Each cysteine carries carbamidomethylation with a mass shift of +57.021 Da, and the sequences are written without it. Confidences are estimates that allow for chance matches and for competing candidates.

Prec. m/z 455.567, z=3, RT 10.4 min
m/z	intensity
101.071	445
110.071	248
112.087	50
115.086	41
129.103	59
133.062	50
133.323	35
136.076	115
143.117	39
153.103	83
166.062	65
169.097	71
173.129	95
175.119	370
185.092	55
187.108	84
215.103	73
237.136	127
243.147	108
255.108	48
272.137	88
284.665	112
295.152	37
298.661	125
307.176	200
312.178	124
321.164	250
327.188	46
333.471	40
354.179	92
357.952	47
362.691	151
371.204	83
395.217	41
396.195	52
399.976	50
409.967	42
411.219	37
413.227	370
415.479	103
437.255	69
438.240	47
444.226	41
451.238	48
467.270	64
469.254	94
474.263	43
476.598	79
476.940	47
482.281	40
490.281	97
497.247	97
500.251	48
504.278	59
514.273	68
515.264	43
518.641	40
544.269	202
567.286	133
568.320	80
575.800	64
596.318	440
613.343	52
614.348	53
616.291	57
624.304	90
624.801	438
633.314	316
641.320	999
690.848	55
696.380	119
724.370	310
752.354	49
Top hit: VDRPQQPMTHR
Probability correct: 99%
Modifications: none; Elemental formula: C56H93N21O17S; Backbone bonds with an ion: 9 of 10; Organism: Homo sapiens; Specificity: one end was not made by the enzyme; Residues the ladder does not order: P4-Q5
Assignments:
  175.119 y_1
  312.178 y_2
  413.227 y_3
  544.269 y_4
  641.320 y_5
  321.164 y_5(2+)
  575.800 y_9(2+)
  633.314 y_10(2+)
  215.103 b_2
  371.204 b_3
  596.318 b_5
  298.661 b_5(2+)
  724.370 b_6
  362.691 b_6(2+)
  411.219 b_7(2+)
  295.152 y_2-17
  395.217 y_3-18
  752.354 y_6-17
  567.286 y_9-17(2+)
  624.801 y_10-17(2+)
  354.179 b_3-17
  187.108 a_2
  568.320 a_5
  696.380 a_6
  272.137 int DR
  497.247 int DRPQ
  101.071 immonium Q
  110.071 immonium H
  112.087 immonium R-17

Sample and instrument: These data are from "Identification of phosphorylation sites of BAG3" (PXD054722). Derived from Homo sapiens. Proteins were digested with trypsin. The peptide ions were fragmented by HCD; the mass spectrometer was Q Exactive.